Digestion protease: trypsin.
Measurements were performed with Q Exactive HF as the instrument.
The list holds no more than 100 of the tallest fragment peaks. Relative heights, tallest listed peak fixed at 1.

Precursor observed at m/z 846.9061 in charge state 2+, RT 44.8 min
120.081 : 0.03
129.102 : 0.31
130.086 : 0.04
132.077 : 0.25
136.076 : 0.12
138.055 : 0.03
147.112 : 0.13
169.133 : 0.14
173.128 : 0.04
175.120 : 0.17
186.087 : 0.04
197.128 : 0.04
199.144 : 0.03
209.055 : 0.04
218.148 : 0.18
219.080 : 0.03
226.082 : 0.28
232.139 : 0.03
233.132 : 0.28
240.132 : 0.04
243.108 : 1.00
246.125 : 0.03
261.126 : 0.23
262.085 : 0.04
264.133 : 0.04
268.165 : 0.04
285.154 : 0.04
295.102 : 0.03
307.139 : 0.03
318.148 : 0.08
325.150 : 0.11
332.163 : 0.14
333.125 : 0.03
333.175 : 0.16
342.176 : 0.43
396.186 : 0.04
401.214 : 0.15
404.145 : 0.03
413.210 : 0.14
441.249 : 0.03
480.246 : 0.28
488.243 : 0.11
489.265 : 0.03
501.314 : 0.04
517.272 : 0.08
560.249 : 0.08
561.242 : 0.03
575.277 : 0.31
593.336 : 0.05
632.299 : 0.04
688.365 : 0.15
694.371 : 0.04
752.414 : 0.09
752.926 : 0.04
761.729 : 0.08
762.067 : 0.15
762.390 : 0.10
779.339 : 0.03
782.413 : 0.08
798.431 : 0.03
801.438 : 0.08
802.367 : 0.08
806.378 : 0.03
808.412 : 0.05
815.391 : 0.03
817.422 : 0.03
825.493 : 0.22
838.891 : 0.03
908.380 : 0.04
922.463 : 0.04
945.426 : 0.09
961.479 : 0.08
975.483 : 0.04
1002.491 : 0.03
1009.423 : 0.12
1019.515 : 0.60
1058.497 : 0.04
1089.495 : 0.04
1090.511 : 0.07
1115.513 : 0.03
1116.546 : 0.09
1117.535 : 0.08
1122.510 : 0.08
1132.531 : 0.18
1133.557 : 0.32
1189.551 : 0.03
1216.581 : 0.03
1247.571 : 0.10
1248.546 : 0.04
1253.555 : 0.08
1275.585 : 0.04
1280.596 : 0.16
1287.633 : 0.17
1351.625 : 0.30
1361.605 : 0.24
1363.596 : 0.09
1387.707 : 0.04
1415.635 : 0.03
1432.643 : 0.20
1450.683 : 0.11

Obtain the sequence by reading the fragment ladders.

The precursor m/z of 846.9061 at charge 2+ translates to a neutral mass of 1691.798 Da.

y series read C-terminus first; origin at water plus a proton (19.018):
y1 147.112: +128.094 = K
y2 218.148: +71.036 = A
y3 333.175: +115.027 = D
y4 480.246: +147.071 = F
y5 593.336: +113.090 = L/I
y6 694.371: +101.035 = T
y7 808.412: +114.041 = N
y8 922.463: +114.051 = N
y9 1019.515: +97.052 = P
y10 1133.557: +114.042 = N
y11 1280.596: +147.039 = M(+15.99)
y12 1351.625: +71.029 = A
y13 1450.683: +99.058 = V
Delta (MH+ - last y): 242.12 = a gap consistent with E + L/I, or K + N

b series, reading in from the N-terminus, initial value a proton (1.007):
b2 243.108: +242.101 = a gap consistent with N + Q
b3 342.176: +99.068 = V
b4 413.210: +71.034 = A
b5 560.249: +147.039 = M(+15.99)

Combined: <242.101>VAM(+15.99)NPNNTLFDAK. These steps give only the mass of each gap. Each L may be isoleucine.

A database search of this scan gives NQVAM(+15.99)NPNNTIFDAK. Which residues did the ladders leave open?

242.101: NQ, 242.102 by calculation
Whole peptide: calculated 1691.794 Da, measured 1691.798.

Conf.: secure, 99%
Peak identities:
mz,ion
120.081,imm. F
129.102,y1-H2O+
130.086,y1-NH3+
147.112,y1+
218.148,y2+
219.080,internal-AM(+15.99)
226.082,b2-NH3+
243.108,b2+
262.085,internal-M(+15.99)N
318.148,internal-VAM(+15.99)
325.150,b3-NH3+
333.125,internal-AM(+15.99)N
333.175,y3+
342.176,b3+
396.186,b4-NH3+
413.210,b4+
480.246,y4+
560.249,b5+
593.336,y5+
632.299,y11-NH3++
694.371,y6+
808.412,y7+
922.463,y8+
1002.491,y9-NH3+
1019.515,y9+
1116.546,y10-NH3+
1133.557,y10+
1280.596,y11+
1287.633,y12-CH4SO+
1351.625,y12+
1450.683,y13+